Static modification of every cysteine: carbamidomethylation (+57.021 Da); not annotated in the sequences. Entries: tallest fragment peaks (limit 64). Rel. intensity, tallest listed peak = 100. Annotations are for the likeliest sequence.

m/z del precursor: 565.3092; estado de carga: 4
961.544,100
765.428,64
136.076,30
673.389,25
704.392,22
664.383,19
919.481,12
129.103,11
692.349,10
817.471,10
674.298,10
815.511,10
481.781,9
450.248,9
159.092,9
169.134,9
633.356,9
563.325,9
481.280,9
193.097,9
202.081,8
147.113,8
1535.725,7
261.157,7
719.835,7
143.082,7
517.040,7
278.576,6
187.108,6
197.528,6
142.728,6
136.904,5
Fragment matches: 143.08 b2 | 450.25 y3 | 481.28 y8++ | 481.78 y8++ isotope | 563.33 y4 | 664.38 y5 | 765.43 y6 | 961.54 y8
Peptide candidates:
1) AAQEAVKLDDKQPVTTIQFR [fairly high, 90%]
Mods: none; Calculated mass: 2257.2066 Da; Precursor mass error: +0.5 ppm; From protein: NSFL1 cofactor p47 (LOC113495987, A0A7E5VRP3); Location: 300-319; Organism: Trichoplusia ni; Precursor neutral mass: 2257.208 Da; Order not shown by the fragments: Q3-Q12, P13-V14, Q18-R20

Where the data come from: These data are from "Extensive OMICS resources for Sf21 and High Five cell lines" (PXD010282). The study's record names Spodoptera frugiperda and Trichoplusia ni. Protein cleavage by trypsin. Where isotope peaks gave a fragment's charge, it was converted to its singly charged m/z.